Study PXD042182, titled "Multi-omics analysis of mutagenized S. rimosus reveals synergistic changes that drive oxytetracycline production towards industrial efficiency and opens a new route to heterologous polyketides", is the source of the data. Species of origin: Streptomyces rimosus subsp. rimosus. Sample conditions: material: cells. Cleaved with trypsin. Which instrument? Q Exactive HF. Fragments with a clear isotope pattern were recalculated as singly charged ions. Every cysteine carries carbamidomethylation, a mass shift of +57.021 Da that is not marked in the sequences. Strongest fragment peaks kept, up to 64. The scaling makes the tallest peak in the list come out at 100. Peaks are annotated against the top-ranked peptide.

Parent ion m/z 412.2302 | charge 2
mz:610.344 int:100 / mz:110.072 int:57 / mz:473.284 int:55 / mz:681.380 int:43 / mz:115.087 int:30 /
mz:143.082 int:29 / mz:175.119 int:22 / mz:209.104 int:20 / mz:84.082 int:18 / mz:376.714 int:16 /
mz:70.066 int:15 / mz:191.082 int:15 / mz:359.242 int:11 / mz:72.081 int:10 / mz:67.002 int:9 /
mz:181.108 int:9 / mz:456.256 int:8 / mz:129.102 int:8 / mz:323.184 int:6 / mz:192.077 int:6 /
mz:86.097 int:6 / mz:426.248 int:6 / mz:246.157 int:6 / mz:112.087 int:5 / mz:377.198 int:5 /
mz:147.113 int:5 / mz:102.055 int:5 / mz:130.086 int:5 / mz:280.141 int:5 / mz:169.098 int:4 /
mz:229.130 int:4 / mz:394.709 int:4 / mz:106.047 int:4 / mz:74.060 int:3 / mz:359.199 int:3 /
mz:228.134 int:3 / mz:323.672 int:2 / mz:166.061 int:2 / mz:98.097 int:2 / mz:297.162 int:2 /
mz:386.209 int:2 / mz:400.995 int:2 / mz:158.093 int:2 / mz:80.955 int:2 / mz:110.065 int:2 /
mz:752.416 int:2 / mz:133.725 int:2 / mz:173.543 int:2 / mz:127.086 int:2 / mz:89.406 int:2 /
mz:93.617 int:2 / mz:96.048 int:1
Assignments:
mz,ion
175.119,y1 +R
246.157,y2 +A
359.242,y3 +L
473.284,y4 +N
610.344,y5 +H
681.380,y6 +A
752.416,y7 +A
376.714,y7^2
143.082,b2 +AA
158.093,y1-17
229.130,y2-17
456.256,y4-17
297.162,y5-17^2
115.087,a2
181.108,int AH-28
209.104,int AH
228.134,int NL
280.141,int AAH
86.097,L/I immonium
110.072,H immonium
112.087,R-17 immonium
Putative IDs:
1. AAAHNLAR (confident)
Modifications: none
Formula: C34H58N14O10
Bond coverage: 7 of 7
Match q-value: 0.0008
From protein: Diacetyl reductase [(S)-acetoin forming] (butA, A0ABY3Z5H5)
Measured neutral mass: 822.446 Da
Residues the ladder does not order: none